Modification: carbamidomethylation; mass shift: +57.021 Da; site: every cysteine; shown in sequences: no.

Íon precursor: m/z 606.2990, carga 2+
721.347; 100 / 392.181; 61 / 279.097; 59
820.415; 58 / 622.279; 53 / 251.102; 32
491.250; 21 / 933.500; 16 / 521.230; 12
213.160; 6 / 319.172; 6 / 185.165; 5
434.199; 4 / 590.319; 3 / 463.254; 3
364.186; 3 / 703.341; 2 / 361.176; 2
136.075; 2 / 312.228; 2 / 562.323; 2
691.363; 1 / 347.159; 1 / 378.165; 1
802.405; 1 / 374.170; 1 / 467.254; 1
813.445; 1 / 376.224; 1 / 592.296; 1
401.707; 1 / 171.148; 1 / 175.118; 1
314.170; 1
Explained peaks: 175.118 (y1) | 319.172 (y3) | 434.199 (y4) | 521.230 (y5) | 622.279 (y6) | 721.347 (y7) | 361.176 (y7++) | 820.415 (y8) | 933.500 (y9) | 467.254 (y9++) | 279.097 (b2) | 392.181 (b3) | 491.250 (b4) | 590.319 (b5) | 691.363 (b6) | 703.341 (y7-H2O) | 802.405 (y8-H2O) | 401.707 (y8-H2O++) | 374.170 (b3-H2O) | 251.102 (a2) | 364.186 (a3) | 463.254 (a4) | 562.323 (a5) | 185.165 (int(LV-CO)) | 213.160 (int(LV)) | 312.228 (int(LVV)) | 376.224 (int(YLV)) | 136.075 (immonium Y)
Peptide call: DYLVVTSDSGR, probability 0.99
Elemental formula: C51H82N14O20 | Calculated mass: 1210.5830 Da | Error: +0.4 ppm | Bond coverage: 8 of 10 | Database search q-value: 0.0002 | Organism: Schizosaccharomyces pombe

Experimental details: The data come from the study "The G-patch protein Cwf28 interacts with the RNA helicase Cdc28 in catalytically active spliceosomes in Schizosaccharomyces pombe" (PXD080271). Species sampled: Schizosaccharomyces pombe. Conditions of this sample: strain: h- cwf28-TAP::KanMX4; genotype: Cwf28 C-terminally TAP-tagged; material: tandem affinity purification eluate from cells; treatment: bait: Cwf28-TAP; medium: YE + 5S, 32 °C; extract: tandem affinity purification, tryptic digest. Protein cleavage by trypsin. MS instrument: LTQ Orbitrap Elite | fragmentation: HCD.